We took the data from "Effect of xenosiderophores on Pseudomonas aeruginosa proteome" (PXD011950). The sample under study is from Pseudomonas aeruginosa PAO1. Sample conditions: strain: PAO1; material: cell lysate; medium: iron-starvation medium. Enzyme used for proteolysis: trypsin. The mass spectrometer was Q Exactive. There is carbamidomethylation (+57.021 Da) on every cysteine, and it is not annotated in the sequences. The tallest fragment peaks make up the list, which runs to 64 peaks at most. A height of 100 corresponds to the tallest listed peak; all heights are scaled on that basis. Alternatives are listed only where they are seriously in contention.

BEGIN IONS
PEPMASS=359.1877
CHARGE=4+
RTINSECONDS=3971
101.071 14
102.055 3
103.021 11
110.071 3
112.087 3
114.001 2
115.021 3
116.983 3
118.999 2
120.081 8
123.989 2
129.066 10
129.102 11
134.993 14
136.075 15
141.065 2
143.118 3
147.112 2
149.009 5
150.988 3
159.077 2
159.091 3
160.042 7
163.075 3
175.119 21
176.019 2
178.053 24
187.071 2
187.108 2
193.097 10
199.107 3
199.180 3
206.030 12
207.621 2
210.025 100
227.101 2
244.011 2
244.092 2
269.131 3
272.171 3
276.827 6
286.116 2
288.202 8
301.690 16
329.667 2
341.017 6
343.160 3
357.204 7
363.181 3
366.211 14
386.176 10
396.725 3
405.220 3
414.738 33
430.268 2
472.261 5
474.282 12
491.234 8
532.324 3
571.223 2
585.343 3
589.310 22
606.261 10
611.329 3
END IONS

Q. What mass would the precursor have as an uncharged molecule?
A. 1432.722 Da = 4 × (m/z − 1.00728).

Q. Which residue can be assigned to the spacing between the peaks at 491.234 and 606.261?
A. A gap of 115.027 fits aspartate (D), residue mass 115.027.

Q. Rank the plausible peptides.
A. GYRNDPELSARR
How sure: almost certain

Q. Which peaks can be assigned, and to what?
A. 102.055 is immonium E | 112.087 is immonium R-NH3 | 136.075 is immonium Y | 175.119 is y_1 | 193.097 is a_2 | 276.827 is y_7³⁺ | 301.690 is y_5²⁺ | 357.204 is y_6-H2O²⁺ | 366.211 is y_6²⁺ | 386.176 is int(RND) | 405.220 is y_10³⁺ | 414.738 is y_7²⁺ | 472.261 is y_4-NH3 | 491.234 is b_4 | 585.343 is y_5-NH3 | 606.261 is b_5